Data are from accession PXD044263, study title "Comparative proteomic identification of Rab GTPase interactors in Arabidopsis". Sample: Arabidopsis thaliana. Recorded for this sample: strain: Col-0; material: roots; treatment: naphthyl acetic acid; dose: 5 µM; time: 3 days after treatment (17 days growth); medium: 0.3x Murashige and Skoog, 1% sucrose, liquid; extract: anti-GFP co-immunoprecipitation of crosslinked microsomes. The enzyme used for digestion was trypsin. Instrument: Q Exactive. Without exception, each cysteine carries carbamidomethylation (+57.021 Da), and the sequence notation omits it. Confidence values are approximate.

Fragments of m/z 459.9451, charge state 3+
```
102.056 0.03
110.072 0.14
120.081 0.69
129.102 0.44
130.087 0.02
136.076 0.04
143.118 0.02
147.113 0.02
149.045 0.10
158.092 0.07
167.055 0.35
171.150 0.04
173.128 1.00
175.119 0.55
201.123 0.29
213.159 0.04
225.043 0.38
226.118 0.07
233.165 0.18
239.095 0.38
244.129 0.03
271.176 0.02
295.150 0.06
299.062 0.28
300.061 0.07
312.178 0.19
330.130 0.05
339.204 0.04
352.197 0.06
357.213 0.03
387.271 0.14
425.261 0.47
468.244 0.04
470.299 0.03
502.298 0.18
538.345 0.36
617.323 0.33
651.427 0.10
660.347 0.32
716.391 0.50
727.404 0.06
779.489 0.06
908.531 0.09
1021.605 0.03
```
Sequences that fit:
#1 LDKLEQLLLHR, firm
Modified residues: none
Error: -0.4 ppm
Share of listed intensity explained: 31%
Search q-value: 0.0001
Peak labels:
```
102.056 0.03 "imm(E)"
110.072 0.14 "imm(H)"
120.081 0.69 "unassigned"
129.102 0.44 "unassigned"
130.087 0.02 "unassigned"
136.076 0.04 "unassigned"
143.118 0.02 "unassigned"
147.113 0.02 "unassigned"
149.045 0.10 "unassigned"
158.092 0.07 "y1-NH3+"
167.055 0.35 "unassigned"
171.150 0.04 "unassigned"
173.128 1.00 "unassigned"
175.119 0.55 "y1+"
201.123 0.29 "a2+"
213.159 0.04 "unassigned"
225.043 0.38 "unassigned"
226.118 0.07 "unassigned"
233.165 0.18 "unassigned"
239.095 0.38 "unassigned"
244.129 0.03 "unassigned"
271.176 0.02 "unassigned"
295.150 0.06 "y2-NH3+"
299.062 0.28 "unassigned"
300.061 0.07 "unassigned"
312.178 0.19 "y2+"
330.130 0.05 "unassigned"
339.204 0.04 "b3-H2O+"
352.197 0.06 "unassigned"
357.213 0.03 "b3+"
387.271 0.14 "unassigned"
425.261 0.47 "y3+"
468.244 0.04 "unassigned"
470.299 0.03 "b4+"
502.298 0.18 "unassigned"
538.345 0.36 "y4+"
617.323 0.33 "unassigned"
651.427 0.10 "y5+"
660.347 0.32 "unassigned"
716.391 0.50 "unassigned"
727.404 0.06 "b6+"
779.489 0.06 "y6+"
908.531 0.09 "y7+"
1021.605 0.03 "y8+"
```
Probably mixed in: SLVDDVLR/2 at m/z 458.76, with 387.27 y3+, 502.30 y4+, 617.32 y5+, 716.39 y6+